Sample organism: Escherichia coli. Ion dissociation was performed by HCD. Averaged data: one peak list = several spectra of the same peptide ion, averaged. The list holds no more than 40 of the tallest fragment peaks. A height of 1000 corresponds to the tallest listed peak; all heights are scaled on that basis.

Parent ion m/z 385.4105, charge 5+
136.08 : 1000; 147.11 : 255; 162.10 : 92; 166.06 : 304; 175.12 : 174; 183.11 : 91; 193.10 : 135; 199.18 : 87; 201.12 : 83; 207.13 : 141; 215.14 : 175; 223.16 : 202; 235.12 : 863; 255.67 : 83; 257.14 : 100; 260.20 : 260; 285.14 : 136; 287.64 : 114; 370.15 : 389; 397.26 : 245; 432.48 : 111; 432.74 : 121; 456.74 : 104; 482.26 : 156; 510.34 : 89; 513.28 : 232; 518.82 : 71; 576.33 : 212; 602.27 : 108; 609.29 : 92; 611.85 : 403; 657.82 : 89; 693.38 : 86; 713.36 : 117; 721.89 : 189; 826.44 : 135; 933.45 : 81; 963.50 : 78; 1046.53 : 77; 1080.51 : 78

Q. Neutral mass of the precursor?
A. Mass (neutral) 1922.016 Da, computed as (m/z − 1.00728) × 5.

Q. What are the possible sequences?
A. VPHFGYADRIQEIHIK
Probability: 0.99

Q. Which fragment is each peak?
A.
- 136.08: imm(Y)
- 147.11: y1
- 255.67: y4++
- 260.20: y2
- 397.26: y3
- 510.34: y4
- 513.28: internal DRIQ
- 518.82: y8++
- 576.33: y9++
- 602.27: internal PHFGY
- 611.85: y10++
- 693.38: y11++
- 721.89: y12++

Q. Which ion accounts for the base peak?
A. That's imm(Y) at m/z 136.08, in other words the immonium ion of tyrosine.

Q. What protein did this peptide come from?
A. Phosphoheptose isomerase (gmhA, P63224), residues 162 to 177.

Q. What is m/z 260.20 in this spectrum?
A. That peak, m/z 260.20, is y2: the last 2 residues (IK), charge 1+.

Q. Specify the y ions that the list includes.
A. y1, y2, y3, y4, y8, y9, y10, y11 and y12.